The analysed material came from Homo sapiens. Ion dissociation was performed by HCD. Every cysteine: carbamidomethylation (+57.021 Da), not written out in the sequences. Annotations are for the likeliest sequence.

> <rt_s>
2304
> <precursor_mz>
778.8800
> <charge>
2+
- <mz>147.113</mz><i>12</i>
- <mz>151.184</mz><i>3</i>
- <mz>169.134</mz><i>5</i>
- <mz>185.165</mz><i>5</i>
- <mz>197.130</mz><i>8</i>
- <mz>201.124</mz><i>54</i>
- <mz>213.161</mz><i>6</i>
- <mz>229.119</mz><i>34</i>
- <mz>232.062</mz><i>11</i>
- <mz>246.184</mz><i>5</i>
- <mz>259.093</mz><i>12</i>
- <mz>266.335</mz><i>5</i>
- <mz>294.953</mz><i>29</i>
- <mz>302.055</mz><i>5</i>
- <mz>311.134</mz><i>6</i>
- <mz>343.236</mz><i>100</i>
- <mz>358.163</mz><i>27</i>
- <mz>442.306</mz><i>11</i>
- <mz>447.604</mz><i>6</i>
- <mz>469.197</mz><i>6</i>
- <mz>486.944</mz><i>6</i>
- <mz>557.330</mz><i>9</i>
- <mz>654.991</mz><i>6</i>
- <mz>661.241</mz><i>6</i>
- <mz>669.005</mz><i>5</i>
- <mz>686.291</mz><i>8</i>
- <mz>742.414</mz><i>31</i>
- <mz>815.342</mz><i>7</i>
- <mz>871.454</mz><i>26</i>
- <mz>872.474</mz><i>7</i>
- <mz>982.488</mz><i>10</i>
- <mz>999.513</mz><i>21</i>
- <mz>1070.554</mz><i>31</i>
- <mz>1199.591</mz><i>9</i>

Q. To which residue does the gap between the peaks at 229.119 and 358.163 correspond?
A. Peak-to-peak difference 129.044; matches glutamate (E), residue mass 129.043.

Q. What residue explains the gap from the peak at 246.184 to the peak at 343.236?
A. Subtraction gives 97.052, which matches the residue mass of proline (P) (97.053).

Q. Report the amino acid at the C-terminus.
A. K, that is, lysine.

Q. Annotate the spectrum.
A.
147.113 → y1
246.184 → y2
343.236 → y3
442.306 → y4
557.330 → y5
742.414 → y7
871.454 → y8
999.513 → y9
1070.554 → y10
1199.591 → y11
229.119 → b2
358.163 → b3
686.291 → b6
815.342 → b7
982.488 → y9-NH3
469.197 → b4-H2O
201.124 → a2
169.134 → internal VP-CO
197.130 → internal VP
259.093 → internal EE

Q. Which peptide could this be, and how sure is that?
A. {"DLEEAQEGQDVPVK": 0.99}

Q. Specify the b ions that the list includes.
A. b2, b3, b6 and b7.

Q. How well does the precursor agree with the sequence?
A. Compared with the calculated m/z (778.8756), the error amounts to +5.7 ppm.

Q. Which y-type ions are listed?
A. y1, y2, y3, y4, y5, y7, y8, y9, y10 and y11.

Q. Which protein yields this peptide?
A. Sodium-dependent phosphate transport protein 2B (SLC34A2, O95436), residues 647 to 660.